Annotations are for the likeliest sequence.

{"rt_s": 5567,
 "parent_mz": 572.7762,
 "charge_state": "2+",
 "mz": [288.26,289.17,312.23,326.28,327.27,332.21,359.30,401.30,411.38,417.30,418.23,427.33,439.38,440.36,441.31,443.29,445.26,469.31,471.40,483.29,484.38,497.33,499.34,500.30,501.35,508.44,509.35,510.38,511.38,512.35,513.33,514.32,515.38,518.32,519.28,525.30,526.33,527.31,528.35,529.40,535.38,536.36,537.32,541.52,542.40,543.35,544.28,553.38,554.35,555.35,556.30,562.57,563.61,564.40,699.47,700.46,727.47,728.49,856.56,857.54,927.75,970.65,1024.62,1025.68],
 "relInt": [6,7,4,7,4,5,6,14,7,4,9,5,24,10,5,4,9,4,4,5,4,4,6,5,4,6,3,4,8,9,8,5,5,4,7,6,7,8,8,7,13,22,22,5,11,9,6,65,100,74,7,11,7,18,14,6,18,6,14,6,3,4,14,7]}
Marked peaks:
288.26: y2
289.17: b2
401.30: y3
418.23: b3
564.40: y4
727.47: y5
728.49: y5 isotope
856.56: y6
Assignment: C(pam)NEYYLLR
Est. probability: 40%

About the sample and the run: Organism(s): Homo sapiens. The sample: material: carotid atherosclerotic plaque tissue; clinical group: carotid atherosclerosis; method: SDS-PAGE in-gel tryptic digest, label-free LC-MS/MS; fraction: gel band 6. Proteins were subjected to digestion with trypsin. Fragmented by CID. Fragments were measured at unit resolution, so match them within 0.5 m/z.